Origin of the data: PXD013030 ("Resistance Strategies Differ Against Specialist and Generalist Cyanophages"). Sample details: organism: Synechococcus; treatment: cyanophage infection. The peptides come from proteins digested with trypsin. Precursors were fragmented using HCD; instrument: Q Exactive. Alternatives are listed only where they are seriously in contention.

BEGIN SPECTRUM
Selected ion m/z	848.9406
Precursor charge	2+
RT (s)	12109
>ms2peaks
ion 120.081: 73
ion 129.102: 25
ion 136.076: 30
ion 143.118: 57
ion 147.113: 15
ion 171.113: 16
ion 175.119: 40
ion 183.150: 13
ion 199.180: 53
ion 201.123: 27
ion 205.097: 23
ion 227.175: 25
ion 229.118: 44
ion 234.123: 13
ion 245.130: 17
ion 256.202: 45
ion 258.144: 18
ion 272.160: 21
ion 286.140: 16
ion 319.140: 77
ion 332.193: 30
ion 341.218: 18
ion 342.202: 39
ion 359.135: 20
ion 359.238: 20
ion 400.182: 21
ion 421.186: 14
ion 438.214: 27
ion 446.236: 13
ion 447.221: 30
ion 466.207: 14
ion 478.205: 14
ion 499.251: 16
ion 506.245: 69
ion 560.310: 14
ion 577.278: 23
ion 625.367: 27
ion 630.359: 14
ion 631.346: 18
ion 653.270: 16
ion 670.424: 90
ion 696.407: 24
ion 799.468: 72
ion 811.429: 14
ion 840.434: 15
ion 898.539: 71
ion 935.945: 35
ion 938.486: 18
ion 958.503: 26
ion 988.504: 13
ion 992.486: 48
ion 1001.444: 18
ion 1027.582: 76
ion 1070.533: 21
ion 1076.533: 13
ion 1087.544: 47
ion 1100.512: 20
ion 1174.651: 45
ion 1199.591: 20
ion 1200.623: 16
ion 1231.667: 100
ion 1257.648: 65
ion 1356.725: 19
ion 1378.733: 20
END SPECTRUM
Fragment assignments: 120.081 [immonium F], 175.119 [y1], 205.097 [b2], 319.140 [b3], 359.238 [y3], 438.214 [a4], 466.207 [b4], 653.270 [b6-NH3], 670.424 [y6], 799.468 [y7], 840.434 [precursor-NH3^2+], 898.539 [y8], 1027.582 [y9], 1174.651 [y10], 1231.667 [y11], 1378.733 [y12]
Suggested sequence: FGNFGFEVEPTIALR (confidence 99%)
Modified residues: none | Molecular formula: C80H117N19O22 | Matched intensity: 39% | Cleavages seen: 10 of 14